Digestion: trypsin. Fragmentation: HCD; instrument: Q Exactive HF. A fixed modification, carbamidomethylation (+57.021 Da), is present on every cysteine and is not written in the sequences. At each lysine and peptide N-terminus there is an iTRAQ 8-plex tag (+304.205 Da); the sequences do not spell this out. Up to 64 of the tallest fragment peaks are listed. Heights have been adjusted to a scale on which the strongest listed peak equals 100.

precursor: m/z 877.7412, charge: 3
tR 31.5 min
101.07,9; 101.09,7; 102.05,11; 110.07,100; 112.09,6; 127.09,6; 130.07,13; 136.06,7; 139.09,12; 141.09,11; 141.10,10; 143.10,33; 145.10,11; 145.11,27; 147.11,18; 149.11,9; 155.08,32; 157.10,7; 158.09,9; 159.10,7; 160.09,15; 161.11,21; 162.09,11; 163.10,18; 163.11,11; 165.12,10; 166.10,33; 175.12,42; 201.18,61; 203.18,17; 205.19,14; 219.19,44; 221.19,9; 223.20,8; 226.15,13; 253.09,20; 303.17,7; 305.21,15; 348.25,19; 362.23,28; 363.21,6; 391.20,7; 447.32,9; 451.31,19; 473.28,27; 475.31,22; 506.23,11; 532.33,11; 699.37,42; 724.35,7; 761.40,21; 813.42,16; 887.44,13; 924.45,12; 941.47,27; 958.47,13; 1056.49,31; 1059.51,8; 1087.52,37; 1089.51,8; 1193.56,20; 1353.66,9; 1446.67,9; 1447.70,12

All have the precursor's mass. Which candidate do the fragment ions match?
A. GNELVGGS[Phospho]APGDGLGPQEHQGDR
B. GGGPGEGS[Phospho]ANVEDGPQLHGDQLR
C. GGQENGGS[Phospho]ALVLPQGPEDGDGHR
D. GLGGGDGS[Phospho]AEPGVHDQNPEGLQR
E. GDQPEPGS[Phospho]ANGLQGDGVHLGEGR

D, sequence GLGGGDGS[Phospho]AEPGVHDQNPEGLQR. Matched b and y ions stand at 3 for A, 2 for B, 2 for C, 12 for D and 2 for E.

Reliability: near certain, 99%
Labelled peaks: immonium H (110.07); y6 (699.37); y1 (175.12); b10-H3PO4 (1087.52); PG internal (155.08); y9 (1056.49); b1 (362.23); y8 (941.47); y4 (473.28); b2 (475.31); b6 (761.40); y10 (1193.56); HD internal (253.09); y7 (813.42); b8-H3PO4 (887.44); b9-H3PO4 (958.47); y8-NH3 (924.45); b3 (532.33); PGVHD internal (506.23); immonium E (102.05); immonium Q (101.07); y13 (1446.67); y1-NH3 (158.09); a2 (447.32); GV internal (157.10); PGVH internal (391.20); y2 (303.17); immonium R-NH3 (112.09); PG-CO internal (127.09)